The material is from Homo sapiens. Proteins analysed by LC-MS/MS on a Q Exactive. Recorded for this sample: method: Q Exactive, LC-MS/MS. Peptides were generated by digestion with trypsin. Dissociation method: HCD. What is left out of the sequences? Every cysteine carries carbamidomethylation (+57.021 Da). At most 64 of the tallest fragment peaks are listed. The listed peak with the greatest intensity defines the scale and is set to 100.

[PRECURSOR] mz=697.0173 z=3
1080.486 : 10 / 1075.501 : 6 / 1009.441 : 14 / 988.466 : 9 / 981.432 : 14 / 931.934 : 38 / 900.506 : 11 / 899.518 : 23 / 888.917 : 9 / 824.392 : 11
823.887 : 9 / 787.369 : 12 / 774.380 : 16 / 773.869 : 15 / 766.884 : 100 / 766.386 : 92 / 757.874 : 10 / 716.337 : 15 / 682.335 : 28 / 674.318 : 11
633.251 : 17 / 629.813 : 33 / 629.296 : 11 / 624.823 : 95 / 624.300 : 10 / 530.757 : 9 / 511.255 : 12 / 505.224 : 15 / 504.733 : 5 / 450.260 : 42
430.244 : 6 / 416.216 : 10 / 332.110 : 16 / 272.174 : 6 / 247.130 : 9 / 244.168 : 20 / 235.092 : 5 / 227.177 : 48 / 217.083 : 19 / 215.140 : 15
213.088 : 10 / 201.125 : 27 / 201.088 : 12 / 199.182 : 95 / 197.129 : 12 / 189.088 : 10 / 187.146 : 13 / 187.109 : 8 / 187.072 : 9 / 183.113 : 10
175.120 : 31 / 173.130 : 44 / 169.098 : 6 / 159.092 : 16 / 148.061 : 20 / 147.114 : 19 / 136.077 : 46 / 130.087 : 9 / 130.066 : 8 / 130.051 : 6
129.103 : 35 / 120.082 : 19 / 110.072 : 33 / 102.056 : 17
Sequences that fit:
  LLSEDPAN(deam)YADAPTEGIRR, 99%
Modifications: deamidation on N8; Precursor error: +8.5 ppm; Bond coverage: 8 of 18; Taxon: Homo sapiens; Observed mass: 2088.030 Da; Residues whose order the peaks leave open: S3-E4, P6-A7, Y9-A10, A12-R18
Fragment assignments: 102.056 [imm E] | 136.077 [imm Y] | 169.098 [PA internal] | 173.130 [LS-CO internal] | 175.120 [y1] | 183.113 [LS-H2O internal] | 187.072 [AN(deam) internal] | 189.088 [SE-CO internal] | 199.182 [a2] | 201.125 [LS internal] | 213.088 [DP internal] | 217.083 [SE internal] | 227.177 [b2] | 332.110 [SED internal] | 450.260 [y8++] | 624.823 [y11++] | 633.251 [PAN(deam)YAD internal] | 682.335 [y12++] | 757.874 [y14-NH3++] | 766.386 [y14++] | 766.884 [y14++ M+1] | 823.887 [y15++] | 824.392 [y15++ M+1] | 899.518 [y8] | 931.934 [y17++] | 1075.501 [b10]